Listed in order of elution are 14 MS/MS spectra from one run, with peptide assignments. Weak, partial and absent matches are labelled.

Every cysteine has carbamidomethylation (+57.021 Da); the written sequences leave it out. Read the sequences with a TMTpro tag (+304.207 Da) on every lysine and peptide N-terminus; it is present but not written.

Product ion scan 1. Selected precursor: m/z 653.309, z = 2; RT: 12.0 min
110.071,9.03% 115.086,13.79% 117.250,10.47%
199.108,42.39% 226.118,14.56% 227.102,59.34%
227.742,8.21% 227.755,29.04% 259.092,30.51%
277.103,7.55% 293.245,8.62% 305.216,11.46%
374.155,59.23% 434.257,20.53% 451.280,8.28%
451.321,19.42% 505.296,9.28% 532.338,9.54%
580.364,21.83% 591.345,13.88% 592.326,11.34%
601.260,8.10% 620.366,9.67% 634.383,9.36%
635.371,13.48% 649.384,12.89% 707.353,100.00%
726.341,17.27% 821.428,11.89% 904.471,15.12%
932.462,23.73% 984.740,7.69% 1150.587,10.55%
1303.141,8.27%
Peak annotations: 707.353 -> b(4), 374.155 -> y(3), 259.092 -> y(2)-H2O, 932.462 -> b(6), 434.257 -> b(1), 904.471 -> a(6), 305.216 -> whole tag, 592.326 -> b(3), 505.296 -> b(2), 277.103 -> y(2)
Proposed sequence: EASDPQPEE - 99%
Calculated mass: 1304.6057 Da
Order not shown by the fragments: P5-Q6

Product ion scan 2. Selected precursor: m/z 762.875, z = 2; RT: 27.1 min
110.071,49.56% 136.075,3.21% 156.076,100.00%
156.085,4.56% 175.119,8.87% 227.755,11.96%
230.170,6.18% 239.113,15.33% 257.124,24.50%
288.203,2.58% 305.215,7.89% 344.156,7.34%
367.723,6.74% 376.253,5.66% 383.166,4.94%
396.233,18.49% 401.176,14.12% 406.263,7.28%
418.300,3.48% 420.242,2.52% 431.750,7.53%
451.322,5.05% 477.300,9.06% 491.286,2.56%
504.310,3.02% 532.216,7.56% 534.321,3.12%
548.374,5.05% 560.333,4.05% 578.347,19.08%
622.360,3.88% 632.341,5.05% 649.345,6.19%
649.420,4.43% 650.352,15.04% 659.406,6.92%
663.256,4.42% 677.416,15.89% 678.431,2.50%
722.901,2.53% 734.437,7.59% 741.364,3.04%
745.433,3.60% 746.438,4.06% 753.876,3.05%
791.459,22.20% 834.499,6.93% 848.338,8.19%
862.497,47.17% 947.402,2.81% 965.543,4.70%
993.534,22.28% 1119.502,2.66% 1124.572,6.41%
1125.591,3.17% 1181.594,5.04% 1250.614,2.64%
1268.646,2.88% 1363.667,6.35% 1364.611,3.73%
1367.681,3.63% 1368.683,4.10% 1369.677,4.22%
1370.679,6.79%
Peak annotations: 156.076 -> y(1), 110.071 -> immonium H, 862.497 -> b(7), 257.124 -> y(2), 993.534 -> b(8), 791.459 -> b(6), 578.347 -> b(3), 677.416 -> b(4), 239.113 -> y(2)-H2O, 401.176 -> y(4), 477.300 -> b(2), 848.338 -> y(9), 305.215 -> whole tag, 734.437 -> b(5), 532.216 -> y(5), 344.156 -> y(3), 406.263 -> b(1), 834.499 -> a(7), 659.406 -> b(4)-H2O, 1370.679 -> b(12) M+1, 1124.572 -> b(9), 1181.594 -> b(10), 383.166 -> y(4)-H2O, 965.543 -> a(8), 649.420 -> a(4), 663.256 -> y(6), 1369.677 -> b(12), 560.333 -> b(3)-H2O, 753.876 -> precursor-H2O 2+, 1268.646 -> b(11), 947.402 -> y(10), 1119.502 -> y(12), 1250.614 -> b(11)-H2O
Proposed sequence: TATVGGAMMGSTH - 99%
Calculated mass: 1523.7397 Da
Order not shown by the fragments: none

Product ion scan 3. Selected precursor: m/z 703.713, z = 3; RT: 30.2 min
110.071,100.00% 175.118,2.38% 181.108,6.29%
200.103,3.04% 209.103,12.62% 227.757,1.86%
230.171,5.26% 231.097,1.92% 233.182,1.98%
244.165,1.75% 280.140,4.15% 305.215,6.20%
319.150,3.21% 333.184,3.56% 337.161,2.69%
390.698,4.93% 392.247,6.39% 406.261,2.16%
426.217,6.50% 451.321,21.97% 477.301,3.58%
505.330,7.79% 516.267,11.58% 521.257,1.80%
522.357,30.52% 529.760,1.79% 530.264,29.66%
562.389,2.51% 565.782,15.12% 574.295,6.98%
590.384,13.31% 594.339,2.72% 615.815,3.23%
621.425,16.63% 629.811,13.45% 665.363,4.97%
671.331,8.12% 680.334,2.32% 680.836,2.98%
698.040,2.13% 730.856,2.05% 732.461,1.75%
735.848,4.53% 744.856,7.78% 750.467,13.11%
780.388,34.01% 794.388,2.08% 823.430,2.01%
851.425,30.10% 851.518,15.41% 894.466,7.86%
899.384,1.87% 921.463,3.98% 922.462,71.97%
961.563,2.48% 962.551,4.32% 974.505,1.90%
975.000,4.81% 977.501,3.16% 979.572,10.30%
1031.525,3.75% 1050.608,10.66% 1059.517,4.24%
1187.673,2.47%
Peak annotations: 110.071 -> immonium H, 922.462 -> b(6), 780.388 -> b(4), 522.357 -> y(2), 851.425 -> b(5), 530.264 -> b(7) 2+, 451.321 -> y(1), 621.425 -> y(3), 851.518 -> y(5), 565.782 -> b(8) 2+, 629.811 -> b(9) 2+, 750.467 -> y(4), 209.103 -> int. AH, 1050.608 -> y(7), 979.572 -> y(6), 671.331 -> b(10)-H2O 2+, 894.466 -> a(6), 505.330 -> b(2), 744.856 -> b(11) 2+, 392.247 -> b(1), 181.108 -> int. AH-CO, 305.215 -> whole tag, 665.363 -> b(3), 735.848 -> b(11)-H2O 2+, 962.551 -> y(6)-NH3, 1059.517 -> b(7), 280.140 -> int. AAH, 1031.525 -> a(7), 200.103 -> int. AQ, 680.836 -> b(10) 2+ M+1, 594.339 -> y(8) 2+, 337.161 -> int. HAQ, 961.563 -> y(6)-H2O, 1187.673 -> y(8), 680.334 -> b(10) 2+, 698.040 -> precursor-NH3 3+, 794.388 -> b(12) 2+, 823.430 -> a(5), 231.097 -> int. TE, 521.257 -> b(7)-H2O 2+, 732.461 -> y(4)-H2O
Proposed sequence: SLCDAAHAQTEVAK - 99%
Calculated mass: 2108.1181 Da
Order not shown by the fragments: none

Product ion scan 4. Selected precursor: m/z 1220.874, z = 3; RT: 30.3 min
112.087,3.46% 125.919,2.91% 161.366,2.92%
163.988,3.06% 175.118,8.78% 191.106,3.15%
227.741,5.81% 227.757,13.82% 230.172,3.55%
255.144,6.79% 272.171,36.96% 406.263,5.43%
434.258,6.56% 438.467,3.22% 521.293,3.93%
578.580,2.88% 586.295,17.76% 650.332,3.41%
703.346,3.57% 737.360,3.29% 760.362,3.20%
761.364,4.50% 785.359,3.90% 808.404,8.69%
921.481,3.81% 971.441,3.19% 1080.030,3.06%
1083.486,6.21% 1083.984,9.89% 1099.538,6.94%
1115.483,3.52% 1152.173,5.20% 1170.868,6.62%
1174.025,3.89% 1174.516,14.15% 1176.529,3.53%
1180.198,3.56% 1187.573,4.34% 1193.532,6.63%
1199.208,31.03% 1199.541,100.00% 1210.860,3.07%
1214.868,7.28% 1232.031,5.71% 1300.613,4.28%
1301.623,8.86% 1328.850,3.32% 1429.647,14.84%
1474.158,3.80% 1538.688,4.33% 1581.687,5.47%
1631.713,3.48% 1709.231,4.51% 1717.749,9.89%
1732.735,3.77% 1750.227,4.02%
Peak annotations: 272.171 -> y(2), 586.295 -> y(5), 1429.647 -> y(14), 1301.623 -> y(13) M+1, 175.118 -> y(1), 808.404 -> b(5), 1099.538 -> y(10), 255.144 -> y(2)-NH3, 434.258 -> b(1), 406.263 -> a(1), 1300.613 -> y(13), 521.293 -> b(2), 1174.025 -> y(22) 2+, 921.481 -> b(6), 1115.483 -> b(17) 2+, 1631.713 -> y(16), 112.087 -> immonium R-NH3, 650.332 -> b(3), 737.360 -> b(4)
Proposed sequence: ESESALM[Oxidation]EDRDESEVSDEGGSPISSEGQEPR isolated at M+2 - 90%
Calculated mass: 3657.6033 Da
Order not shown by the fragments: M7-D9, R10-V15, S16-D17, G19-S21, P22-E26, G27-E29

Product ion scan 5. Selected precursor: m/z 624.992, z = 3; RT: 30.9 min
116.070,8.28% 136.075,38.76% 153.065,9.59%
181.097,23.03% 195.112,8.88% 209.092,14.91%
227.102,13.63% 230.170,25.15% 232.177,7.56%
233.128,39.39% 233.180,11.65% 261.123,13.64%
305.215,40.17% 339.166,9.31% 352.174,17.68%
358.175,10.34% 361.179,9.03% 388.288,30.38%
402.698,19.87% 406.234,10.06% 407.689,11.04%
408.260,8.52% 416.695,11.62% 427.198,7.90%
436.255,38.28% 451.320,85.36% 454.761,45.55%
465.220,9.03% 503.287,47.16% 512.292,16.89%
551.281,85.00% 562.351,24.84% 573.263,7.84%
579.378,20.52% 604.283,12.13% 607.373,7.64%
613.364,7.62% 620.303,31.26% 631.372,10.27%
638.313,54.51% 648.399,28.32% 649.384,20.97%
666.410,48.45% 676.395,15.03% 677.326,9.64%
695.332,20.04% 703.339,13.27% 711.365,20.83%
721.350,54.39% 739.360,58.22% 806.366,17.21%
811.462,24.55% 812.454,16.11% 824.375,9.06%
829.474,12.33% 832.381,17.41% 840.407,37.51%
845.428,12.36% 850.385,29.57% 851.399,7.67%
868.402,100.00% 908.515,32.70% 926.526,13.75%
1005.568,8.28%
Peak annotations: nothing assigned
Proposed sequence: unassigned

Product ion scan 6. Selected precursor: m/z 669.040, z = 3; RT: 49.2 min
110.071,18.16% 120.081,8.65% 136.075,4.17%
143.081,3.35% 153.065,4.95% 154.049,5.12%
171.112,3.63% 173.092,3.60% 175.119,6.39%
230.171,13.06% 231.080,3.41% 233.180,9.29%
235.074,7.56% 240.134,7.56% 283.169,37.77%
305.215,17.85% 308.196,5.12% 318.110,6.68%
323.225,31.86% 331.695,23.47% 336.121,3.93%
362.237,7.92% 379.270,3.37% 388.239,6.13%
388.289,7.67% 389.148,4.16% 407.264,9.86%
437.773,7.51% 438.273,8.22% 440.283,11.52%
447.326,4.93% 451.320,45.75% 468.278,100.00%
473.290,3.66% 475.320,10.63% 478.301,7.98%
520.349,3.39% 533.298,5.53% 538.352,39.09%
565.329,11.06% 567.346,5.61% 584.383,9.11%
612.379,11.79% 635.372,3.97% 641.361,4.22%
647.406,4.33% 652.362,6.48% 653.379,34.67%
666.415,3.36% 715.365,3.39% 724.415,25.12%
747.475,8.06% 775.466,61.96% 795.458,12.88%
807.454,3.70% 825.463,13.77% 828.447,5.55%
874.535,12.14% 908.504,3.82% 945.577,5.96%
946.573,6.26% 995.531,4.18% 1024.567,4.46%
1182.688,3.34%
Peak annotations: 468.278 -> b(1), 775.466 -> b(4), 451.320 -> y(1), 538.352 -> y(2), 653.379 -> y(3), 724.415 -> y(4), 305.215 -> whole tag, 825.463 -> y(5), 874.535 -> b(5), 440.283 -> a(1), 565.329 -> b(2), 407.264 -> int. PPIV, 747.475 -> a(4), 478.301 -> int. PPIVA, 235.074 -> int. SM[Oxidation], 318.110 -> int. SM[Oxidation]T-H2O, 946.573 -> b(6) M+1, 945.577 -> b(6), 308.196 -> int. PPI, 995.531 -> y(7)-CH4SO, 136.075 -> immonium Y, 635.372 -> y(3)-H2O, 336.121 -> int. SM[Oxidation]T, 908.504 -> y(6)-CH4SO, 807.454 -> y(5)-H2O, 171.112 -> int. VA, 173.092 -> int. TA
Proposed sequence: YPPIVASM[Oxidation]TADSK isolated at M+1 - 99%
Calculated mass: 2003.0895 Da
Order not shown by the fragments: P3-I4, S7-M8

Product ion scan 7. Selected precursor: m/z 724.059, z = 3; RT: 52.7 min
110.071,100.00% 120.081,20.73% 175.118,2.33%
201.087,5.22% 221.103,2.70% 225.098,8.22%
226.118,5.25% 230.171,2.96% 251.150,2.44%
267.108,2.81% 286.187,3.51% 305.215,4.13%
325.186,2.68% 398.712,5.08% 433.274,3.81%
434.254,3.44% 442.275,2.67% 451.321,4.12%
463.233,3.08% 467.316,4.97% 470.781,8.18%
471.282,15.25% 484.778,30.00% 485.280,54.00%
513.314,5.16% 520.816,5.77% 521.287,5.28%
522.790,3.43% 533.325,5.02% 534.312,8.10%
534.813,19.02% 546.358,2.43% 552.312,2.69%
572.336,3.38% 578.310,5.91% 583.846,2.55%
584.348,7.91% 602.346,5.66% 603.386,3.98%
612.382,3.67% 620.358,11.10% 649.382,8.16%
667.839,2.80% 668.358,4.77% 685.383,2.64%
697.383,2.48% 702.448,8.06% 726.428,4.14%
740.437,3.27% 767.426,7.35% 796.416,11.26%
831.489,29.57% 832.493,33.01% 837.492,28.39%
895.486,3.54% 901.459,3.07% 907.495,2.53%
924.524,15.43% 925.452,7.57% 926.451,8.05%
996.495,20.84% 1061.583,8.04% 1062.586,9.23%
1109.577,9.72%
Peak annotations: 110.071 -> immonium H, 837.492 -> y(8), 996.495 -> b(7), 120.081 -> immonium F, 924.524 -> y(9), 796.416 -> b(5), 1109.577 -> b(8), 1062.586 -> y(10) M+1, 225.098 -> int. HS, 926.451 -> b(6) M+1, 1061.583 -> y(10), 925.452 -> b(6), 578.310 -> b(3), 521.287 -> b(2), 226.118 -> int. PQ, 201.087 -> int. AE, 513.314 -> y(5), 305.215 -> whole tag, 612.382 -> y(6), 286.187 -> y(2), 740.437 -> y(7), 552.312 -> int. PQVAGV, 325.186 -> int. PQV, 442.275 -> y(4), 907.495 -> y(9)-NH3, 251.150 -> int. IH
Proposed sequence: TDGFAEAIHSPQVAGVPR[Methyl] - 70%

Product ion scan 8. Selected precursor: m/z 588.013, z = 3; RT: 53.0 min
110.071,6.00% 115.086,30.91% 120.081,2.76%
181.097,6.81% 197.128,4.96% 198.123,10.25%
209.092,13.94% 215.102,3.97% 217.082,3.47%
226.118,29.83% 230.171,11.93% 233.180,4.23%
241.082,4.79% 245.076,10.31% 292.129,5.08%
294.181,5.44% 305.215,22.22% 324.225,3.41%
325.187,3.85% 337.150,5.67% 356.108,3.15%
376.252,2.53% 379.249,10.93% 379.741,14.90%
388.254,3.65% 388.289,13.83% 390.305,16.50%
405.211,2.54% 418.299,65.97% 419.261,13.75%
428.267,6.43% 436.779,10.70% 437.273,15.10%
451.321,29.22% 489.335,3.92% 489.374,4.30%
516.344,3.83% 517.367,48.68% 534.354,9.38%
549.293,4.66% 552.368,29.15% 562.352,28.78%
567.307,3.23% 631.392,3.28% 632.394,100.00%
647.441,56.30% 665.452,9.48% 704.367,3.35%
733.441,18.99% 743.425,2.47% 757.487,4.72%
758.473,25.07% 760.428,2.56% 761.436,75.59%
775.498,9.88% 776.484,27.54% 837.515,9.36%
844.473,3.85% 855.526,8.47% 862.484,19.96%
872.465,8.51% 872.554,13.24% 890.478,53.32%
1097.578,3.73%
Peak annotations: nothing assigned
Proposed sequence: none found

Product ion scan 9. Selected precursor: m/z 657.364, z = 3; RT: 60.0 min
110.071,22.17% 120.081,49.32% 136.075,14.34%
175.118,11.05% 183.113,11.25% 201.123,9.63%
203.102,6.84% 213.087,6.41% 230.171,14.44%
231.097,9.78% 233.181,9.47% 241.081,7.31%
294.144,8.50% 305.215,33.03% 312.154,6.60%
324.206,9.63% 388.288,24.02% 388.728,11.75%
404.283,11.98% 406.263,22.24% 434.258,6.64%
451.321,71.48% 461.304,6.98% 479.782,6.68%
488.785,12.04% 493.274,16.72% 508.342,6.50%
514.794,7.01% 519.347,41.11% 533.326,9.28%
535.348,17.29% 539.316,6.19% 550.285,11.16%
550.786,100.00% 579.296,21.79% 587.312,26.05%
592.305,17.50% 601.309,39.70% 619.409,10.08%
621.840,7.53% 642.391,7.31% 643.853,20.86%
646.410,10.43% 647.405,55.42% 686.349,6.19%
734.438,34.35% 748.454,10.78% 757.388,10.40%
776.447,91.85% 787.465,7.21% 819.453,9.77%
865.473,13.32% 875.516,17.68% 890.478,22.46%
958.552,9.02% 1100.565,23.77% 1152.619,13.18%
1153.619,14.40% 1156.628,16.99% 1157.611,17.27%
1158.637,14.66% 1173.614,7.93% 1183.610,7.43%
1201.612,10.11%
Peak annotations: 776.447 -> b(4), 451.321 -> y(1), 647.405 -> b(3), 519.347 -> b(2), 734.438 -> y(4), 305.215 -> whole tag, 406.263 -> b(1), 875.516 -> b(5), 865.473 -> y(5), 748.454 -> a(4), 619.409 -> y(3), 958.552 -> b(6)-H2O
Proposed sequence: TLQEVTEMDS[Dehydrated]VK - 80% or TLQEVTEMD[Dehydrated]SVK - 10%

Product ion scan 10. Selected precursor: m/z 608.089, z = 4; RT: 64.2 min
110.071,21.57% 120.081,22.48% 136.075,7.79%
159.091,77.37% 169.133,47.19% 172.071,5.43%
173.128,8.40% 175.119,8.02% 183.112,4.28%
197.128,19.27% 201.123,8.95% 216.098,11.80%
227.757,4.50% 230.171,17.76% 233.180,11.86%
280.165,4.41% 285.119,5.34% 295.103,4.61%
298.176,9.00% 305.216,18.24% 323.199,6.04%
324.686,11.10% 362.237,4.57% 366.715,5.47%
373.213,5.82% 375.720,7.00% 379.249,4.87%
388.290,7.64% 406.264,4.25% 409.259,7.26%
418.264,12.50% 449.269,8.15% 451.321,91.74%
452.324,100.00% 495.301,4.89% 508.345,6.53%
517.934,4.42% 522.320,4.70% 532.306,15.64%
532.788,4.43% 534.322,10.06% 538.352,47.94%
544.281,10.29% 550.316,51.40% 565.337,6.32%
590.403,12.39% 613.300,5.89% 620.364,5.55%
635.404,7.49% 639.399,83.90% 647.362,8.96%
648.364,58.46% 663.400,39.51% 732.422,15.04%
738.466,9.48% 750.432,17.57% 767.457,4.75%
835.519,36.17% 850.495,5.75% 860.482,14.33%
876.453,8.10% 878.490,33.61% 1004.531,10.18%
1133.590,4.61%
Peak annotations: 451.321 -> y(1), 639.399 -> y(3), 159.091 -> immonium W, 550.316 -> b(3), 538.352 -> y(2), 169.133 -> int. PV-CO, 663.400 -> b(4), 835.519 -> y(5), 878.490 -> b(6), 197.128 -> int. PV, 305.216 -> whole tag, 750.432 -> b(5), 532.306 -> b(3)-H2O, 732.422 -> b(5)-H2O, 860.482 -> b(6)-H2O, 418.264 -> y(5) 2+, 216.098 -> int. SQ, 738.466 -> y(4), 298.176 -> int. TPV, 201.123 -> int. LS, 173.128 -> int. LS-CO, 449.269 -> b(2), 635.404 -> a(4), 409.259 -> y(5)-H2O 2+, 850.495 -> a(6), 172.071 -> int. GN, 522.320 -> a(3), 1133.590 -> b(8)-H2O, 362.237 -> b(1), 280.165 -> int. TPV-H2O, 183.112 -> int. LS-H2O
Proposed sequence: GSTLSQWSLGNGTPVTSK isolated at M+1 - 95%
Calculated mass: 2427.3255 Da
Order not shown by the fragments: W7-T13

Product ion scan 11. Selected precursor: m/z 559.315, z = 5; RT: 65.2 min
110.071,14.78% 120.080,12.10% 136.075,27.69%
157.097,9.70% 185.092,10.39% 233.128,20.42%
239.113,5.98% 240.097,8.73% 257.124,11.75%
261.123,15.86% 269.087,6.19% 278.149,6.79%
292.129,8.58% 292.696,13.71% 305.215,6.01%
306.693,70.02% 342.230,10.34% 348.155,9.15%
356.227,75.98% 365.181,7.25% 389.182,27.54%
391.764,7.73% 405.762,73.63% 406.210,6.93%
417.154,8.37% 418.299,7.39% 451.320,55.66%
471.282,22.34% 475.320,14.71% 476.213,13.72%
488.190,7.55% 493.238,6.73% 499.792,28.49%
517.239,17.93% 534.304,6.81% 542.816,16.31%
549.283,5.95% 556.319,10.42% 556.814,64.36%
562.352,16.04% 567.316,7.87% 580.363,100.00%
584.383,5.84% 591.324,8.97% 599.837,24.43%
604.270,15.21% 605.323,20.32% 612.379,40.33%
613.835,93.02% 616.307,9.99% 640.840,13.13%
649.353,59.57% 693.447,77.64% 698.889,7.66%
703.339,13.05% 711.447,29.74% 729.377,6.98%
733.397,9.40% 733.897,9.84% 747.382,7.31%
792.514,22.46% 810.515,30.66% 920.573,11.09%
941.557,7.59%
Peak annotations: 580.363 -> y(2), 613.835 -> b(9) 2+, 693.447 -> y(3), 356.227 -> b(4) 2+, 405.762 -> b(5) 2+, 306.693 -> b(3) 2+, 556.814 -> b(8) 2+, 649.353 -> b(10) 2+, 451.320 -> y(1), 612.379 -> b(3), 810.515 -> b(5), 711.447 -> b(4), 499.792 -> b(7) 2+, 136.075 -> immonium Y, 389.182 -> int. PYQ, 792.514 -> y(4), 471.282 -> b(6) 2+, 233.128 -> int. PY-CO, 605.323 -> b(9)-NH3 2+, 517.239 -> int. PYQQ, 562.352 -> y(2)-H2O, 261.123 -> int. PY, 110.071 -> immonium H, 475.320 -> b(2), 476.213 -> int. SPYQ, 640.840 -> b(10)-NH3 2+, 257.124 -> int. QQ, 920.573 -> y(5), 185.092 -> int. SP, 616.307 -> int. PYQQV, 733.897 -> b(12)-NH3 2+, 157.097 -> int. SP-CO, 733.397 -> b(12)-H2O 2+, 348.155 -> int. SPY, 292.129 -> int. YQ, 417.154 -> int. MGNN, 698.889 -> b(11) 2+, 941.557 -> b(6), 418.299 -> b(1), 305.215 -> whole tag, 584.383 -> a(3)
Proposed sequence: LGHVVMGNNAVSPYQQVIEK isolated at M+1 - 99%
Calculated mass: 2790.5348 Da
Order not shown by the fragments: S12-Q15

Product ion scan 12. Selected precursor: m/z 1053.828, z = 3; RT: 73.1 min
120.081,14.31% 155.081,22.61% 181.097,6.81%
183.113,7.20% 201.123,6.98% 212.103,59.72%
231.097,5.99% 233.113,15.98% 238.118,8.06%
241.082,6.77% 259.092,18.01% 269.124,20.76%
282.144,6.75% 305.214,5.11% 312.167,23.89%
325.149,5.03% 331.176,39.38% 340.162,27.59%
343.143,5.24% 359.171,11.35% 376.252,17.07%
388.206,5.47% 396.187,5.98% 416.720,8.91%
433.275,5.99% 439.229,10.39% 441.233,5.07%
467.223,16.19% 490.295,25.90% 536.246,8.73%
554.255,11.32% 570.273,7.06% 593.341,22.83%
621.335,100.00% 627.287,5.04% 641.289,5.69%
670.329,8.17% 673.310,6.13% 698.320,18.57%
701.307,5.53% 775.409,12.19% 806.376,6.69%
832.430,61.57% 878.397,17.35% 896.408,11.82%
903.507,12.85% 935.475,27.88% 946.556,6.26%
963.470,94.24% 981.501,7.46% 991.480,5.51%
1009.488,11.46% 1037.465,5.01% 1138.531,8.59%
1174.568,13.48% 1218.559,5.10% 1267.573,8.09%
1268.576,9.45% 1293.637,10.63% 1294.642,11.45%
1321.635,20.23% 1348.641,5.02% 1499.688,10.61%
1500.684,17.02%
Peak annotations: 621.335 -> b(4), 963.470 -> b(8), 832.430 -> b(7), 212.103 -> int. PGG, 935.475 -> a(8), 340.162 -> int. PGGGA, 490.295 -> b(3), 593.341 -> a(4), 269.124 -> int. PGGG, 1321.635 -> b(12), 376.252 -> b(1), 1500.684 -> y(16) M+1, 467.223 -> int. PPSGGA, 233.113 -> y(2), 120.081 -> immonium F, 1174.568 -> b(11), 775.409 -> b(6), 1294.642 -> a(12) M+1, 359.171 -> int. PGGF, 1293.637 -> a(12), 1499.688 -> y(16), 570.273 -> int. PTIEE, 282.144 -> int. PPS, 433.275 -> b(2), 396.187 -> int. PPSGG, 343.143 -> int. GGMP, 305.214 -> whole tag, 1218.559 -> y(13), 441.233 -> int. PTIE
Proposed sequence: AGGMPGGMPGGFPGGGAPPSGGASSGPTIEEVD - 90%
Calculated mass: 3158.4610 Da
Order not shown by the fragments: P5-G6, P9-G11, P13-A17, P18-S20, G21-E31, V32-D33

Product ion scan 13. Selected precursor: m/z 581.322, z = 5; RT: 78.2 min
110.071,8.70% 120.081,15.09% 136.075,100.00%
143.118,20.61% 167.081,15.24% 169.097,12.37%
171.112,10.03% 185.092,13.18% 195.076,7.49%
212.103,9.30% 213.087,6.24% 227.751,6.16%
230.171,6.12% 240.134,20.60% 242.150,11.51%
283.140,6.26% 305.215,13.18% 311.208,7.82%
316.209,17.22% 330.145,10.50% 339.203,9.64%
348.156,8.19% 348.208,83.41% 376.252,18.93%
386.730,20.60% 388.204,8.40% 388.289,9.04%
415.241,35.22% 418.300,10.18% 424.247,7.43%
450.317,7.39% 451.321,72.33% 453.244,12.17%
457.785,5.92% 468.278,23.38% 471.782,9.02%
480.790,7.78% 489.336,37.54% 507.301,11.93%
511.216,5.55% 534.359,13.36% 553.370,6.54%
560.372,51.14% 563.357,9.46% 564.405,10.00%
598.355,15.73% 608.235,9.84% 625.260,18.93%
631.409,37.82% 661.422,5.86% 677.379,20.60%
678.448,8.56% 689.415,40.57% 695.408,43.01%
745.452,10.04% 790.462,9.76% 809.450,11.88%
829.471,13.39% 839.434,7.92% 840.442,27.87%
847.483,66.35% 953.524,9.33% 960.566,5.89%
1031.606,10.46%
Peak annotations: 136.075 -> immonium Y, 348.208 -> y(3) 2+, 451.321 -> y(1), 847.483 -> b(6), 560.372 -> b(3), 695.408 -> y(3), 689.415 -> b(4), 631.409 -> y(3)-CH4SO, 489.336 -> b(2), 143.118 -> int. GI-CO, 240.134 -> int. PAA, 376.252 -> b(1), 625.260 -> int. PSYYN, 316.209 -> y(3)-CH4SO 2+, 598.355 -> y(2), 167.081 -> int. PS-H2O, 829.471 -> b(6)-H2O, 534.359 -> y(2)-CH4SO, 185.092 -> int. PS, 305.215 -> whole tag, 169.097 -> int. PA, 453.244 -> int. PAAVN, 809.450 -> y(4), 242.150 -> int. GIA, 330.145 -> int. PSY-H2O, 1031.606 -> b(8), 745.452 -> y(4)-CH4SO, 171.112 -> int. GI, 790.462 -> b(5), 339.203 -> int. PAAV, 212.103 -> int. NP, 348.156 -> int. PSY, 283.140 -> int. NPA, 960.566 -> b(7), 661.422 -> a(4), 511.216 -> int. PSYY
Proposed sequence: ALAETGIAVPSYYNPAAVNPM[Oxidation]K isolated at M+1 - 98%
Calculated mass: 2900.5603 Da
Order not shown by the fragments: V9-V18

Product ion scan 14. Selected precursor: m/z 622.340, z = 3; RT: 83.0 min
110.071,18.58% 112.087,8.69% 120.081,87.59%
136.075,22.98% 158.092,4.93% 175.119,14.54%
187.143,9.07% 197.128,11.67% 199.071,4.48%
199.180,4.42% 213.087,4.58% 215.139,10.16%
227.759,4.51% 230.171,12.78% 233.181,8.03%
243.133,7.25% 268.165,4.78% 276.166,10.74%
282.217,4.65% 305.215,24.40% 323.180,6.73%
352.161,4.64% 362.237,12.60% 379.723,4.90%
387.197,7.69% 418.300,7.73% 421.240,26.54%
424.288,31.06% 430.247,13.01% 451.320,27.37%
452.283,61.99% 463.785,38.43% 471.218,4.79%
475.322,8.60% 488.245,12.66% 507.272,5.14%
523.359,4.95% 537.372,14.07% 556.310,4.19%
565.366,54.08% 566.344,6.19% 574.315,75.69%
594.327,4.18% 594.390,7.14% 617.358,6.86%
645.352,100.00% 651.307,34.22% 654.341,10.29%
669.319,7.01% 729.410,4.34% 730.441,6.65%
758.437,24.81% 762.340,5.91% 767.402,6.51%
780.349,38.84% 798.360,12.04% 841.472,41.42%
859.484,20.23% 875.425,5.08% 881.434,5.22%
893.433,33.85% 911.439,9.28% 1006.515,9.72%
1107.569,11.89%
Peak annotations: nothing assigned
Proposed sequence: not identified

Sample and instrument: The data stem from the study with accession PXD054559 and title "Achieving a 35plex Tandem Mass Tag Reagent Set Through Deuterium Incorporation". In terms of species, the sample is from Homo sapiens. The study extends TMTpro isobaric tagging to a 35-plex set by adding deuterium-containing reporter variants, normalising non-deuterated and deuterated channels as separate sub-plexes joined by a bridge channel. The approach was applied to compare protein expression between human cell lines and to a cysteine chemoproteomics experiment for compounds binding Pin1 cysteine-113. Sample conditions: material: cells. Protease used: trypsin. Dissociation method: HCD.